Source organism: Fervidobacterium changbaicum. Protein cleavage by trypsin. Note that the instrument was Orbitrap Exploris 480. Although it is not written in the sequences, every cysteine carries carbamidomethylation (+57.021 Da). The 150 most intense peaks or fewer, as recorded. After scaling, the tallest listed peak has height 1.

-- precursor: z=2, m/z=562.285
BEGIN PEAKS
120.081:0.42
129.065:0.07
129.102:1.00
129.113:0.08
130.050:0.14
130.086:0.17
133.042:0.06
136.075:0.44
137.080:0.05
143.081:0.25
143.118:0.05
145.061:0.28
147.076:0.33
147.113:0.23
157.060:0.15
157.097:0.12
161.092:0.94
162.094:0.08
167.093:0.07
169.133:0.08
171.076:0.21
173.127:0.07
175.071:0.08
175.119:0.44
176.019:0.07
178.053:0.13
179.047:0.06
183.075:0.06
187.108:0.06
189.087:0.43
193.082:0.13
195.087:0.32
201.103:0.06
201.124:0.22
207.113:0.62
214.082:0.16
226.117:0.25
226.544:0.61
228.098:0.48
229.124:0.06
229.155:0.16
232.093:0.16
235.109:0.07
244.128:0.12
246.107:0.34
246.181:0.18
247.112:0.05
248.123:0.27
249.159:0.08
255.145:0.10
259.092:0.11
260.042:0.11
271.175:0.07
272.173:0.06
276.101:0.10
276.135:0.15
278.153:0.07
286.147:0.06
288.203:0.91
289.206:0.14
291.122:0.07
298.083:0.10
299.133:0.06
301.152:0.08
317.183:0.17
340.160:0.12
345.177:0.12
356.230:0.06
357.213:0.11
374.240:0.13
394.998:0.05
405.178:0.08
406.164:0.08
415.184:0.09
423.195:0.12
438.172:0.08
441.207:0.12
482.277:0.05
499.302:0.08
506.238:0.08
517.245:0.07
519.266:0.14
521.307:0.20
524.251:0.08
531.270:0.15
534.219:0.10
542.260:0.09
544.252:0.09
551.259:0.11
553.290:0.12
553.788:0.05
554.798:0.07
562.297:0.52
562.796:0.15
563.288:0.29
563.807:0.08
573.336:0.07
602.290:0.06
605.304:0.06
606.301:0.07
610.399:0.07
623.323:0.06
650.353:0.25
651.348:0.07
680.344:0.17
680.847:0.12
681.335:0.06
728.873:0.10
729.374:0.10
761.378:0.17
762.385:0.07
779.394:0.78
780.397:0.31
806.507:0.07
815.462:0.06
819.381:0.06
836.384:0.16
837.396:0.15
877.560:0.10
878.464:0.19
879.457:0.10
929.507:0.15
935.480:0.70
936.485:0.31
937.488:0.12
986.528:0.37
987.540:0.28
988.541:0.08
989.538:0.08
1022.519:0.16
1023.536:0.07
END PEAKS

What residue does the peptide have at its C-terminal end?
Lysine, K.

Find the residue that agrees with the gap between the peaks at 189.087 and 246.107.
Measured gap 57.020 versus residue mass 57.021: a match to glycine (G).

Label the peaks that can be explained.
immonium F at 120.08; y_1-18 at 129.10; y_1-17 at 130.09; y_1 at 147.11; a_2 at 161.09; a_2+i at 162.09; b_2-18 at 171.08; b_2 at 189.09; int SGV-18 at 226.12; b_3-18 at 228.10; y_2-17 at 229.16; int SGV at 244.13; b_3 at 246.11; y_2 at 246.18; b_3+i at 247.11; a_4 at 317.18; b_4 at 345.18; y_3-18 at 356.23; y_3-17 at 357.21; y_3 at 374.24; int EFQ at 405.18; int EEF at 406.16; int GVEE at 415.18; y_4 at 521.31; int EEFQ at 534.22; y_5 at 650.35; y_6-18 at 761.38; y_6-18+i at 762.39; y_6 at 779.39; y_6+i at 780.40; y_7 at 878.46; y_8 at 935.48; y_8+i at 936.49; y_8+2i at 937.49; y_9 at 1022.52

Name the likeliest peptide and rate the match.
TSGVEEFQVK - 99%

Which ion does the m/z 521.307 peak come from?
The peak at m/z 521.307 is y_4: the last 4 residues (FQVK), charge 1+.